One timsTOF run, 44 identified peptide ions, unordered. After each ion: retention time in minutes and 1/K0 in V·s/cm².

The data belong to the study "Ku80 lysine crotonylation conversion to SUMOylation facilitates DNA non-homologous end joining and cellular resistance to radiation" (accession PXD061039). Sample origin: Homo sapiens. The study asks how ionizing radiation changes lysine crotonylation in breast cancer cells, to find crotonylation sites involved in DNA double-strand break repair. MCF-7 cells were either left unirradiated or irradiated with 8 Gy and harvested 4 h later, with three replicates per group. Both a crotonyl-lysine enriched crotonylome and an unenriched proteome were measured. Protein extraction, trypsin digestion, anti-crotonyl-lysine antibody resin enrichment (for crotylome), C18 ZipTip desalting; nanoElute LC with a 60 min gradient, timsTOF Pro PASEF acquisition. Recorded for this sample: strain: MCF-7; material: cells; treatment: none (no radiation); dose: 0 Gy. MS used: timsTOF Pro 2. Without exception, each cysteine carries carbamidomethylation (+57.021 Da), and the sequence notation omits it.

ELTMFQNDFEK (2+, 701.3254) RT 45.4 min; 1/K0 = 1.016
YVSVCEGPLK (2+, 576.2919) RT 21.6 min; 1/K0 = 0.890
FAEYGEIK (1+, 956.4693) RT 16.9 min; 1/K0 = 1.154
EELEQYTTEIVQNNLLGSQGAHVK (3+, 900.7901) RT 61.3 min; 1/K0 = 1.109
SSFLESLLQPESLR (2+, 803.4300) RT 77.8 min; 1/K0 = 1.068
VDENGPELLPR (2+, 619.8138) RT 28.1 min; 1/K0 = 0.937
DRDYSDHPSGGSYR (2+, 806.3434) RT 4.6 min; 1/K0 = 0.995
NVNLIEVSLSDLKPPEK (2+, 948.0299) RT 63.3 min; 1/K0 = 1.217
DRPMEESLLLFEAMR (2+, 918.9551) RT 71.7 min; 1/K0 = 1.141
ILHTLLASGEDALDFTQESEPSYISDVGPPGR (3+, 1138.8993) RT 73.2 min; 1/K0 = 1.082
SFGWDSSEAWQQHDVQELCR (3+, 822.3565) RT 48.6 min; 1/K0 = 0.937
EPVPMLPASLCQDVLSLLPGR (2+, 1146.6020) RT 88.0 min; 1/K0 = 1.275
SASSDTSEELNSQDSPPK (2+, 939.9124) RT 9.8 min; 1/K0 = 1.105
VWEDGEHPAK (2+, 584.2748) RT 5.5 min; 1/K0 = 0.909
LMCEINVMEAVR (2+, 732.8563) RT 51.3 min; 1/K0 = 1.001
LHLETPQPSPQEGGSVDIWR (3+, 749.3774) RT 45.9 min; 1/K0 = 0.893
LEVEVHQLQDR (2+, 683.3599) RT 18.9 min; 1/K0 = 0.995
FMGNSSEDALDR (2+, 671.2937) RT 18.7 min; 1/K0 = 0.971
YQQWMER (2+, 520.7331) RT 13.2 min; 1/K0 = 0.883
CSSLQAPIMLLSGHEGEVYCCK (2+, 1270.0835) RT 57.0 min; 1/K0 = 1.305
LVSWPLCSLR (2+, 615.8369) RT 57.2 min; 1/K0 = 0.935
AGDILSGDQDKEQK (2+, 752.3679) RT 6.9 min; 1/K0 = 1.052
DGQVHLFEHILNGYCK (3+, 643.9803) RT 47.6 min; 1/K0 = 0.891
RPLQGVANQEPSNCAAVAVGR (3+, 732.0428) RT 19.6 min; 1/K0 = 0.917
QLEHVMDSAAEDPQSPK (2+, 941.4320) RT 15.9 min; 1/K0 = 1.130
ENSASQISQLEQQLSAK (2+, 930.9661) RT 46.6 min; 1/K0 = 1.135
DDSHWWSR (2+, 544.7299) RT 18.1 min; 1/K0 = 0.878
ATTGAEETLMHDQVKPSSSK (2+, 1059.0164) RT 11.2 min; 1/K0 = 1.254
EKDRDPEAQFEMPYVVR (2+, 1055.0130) RT 38.2 min; 1/K0 = 1.191
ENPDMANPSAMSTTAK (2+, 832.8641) RT 16.7 min; 1/K0 = 1.072
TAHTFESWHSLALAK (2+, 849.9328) RT 29.1 min; 1/K0 = 1.154
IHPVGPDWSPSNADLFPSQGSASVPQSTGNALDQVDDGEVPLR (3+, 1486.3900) RT 70.8 min; 1/K0 = 1.194
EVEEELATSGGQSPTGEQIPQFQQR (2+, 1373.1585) RT 42.4 min; 1/K0 = 1.287
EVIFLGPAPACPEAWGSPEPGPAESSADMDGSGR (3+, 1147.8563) RT 71.2 min; 1/K0 = 1.096
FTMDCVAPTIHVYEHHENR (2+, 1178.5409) RT 30.0 min; 1/K0 = 1.268
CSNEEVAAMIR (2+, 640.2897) RT 23.2 min; 1/K0 = 0.939
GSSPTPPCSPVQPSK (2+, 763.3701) RT 12.8 min; 1/K0 = 0.992
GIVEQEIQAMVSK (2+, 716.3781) RT 57.4 min; 1/K0 = 1.004
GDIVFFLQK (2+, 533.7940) RT 56.4 min; 1/K0 = 0.878
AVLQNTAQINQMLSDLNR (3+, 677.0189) RT 64.1 min; 1/K0 = 0.935
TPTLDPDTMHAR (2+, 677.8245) RT 14.9 min; 1/K0 = 0.977
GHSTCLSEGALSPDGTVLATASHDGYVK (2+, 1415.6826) RT 39.8 min; 1/K0 = 1.332
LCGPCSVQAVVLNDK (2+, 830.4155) RT 38.8 min; 1/K0 = 1.097
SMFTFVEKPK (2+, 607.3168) RT 28.4 min; 1/K0 = 0.957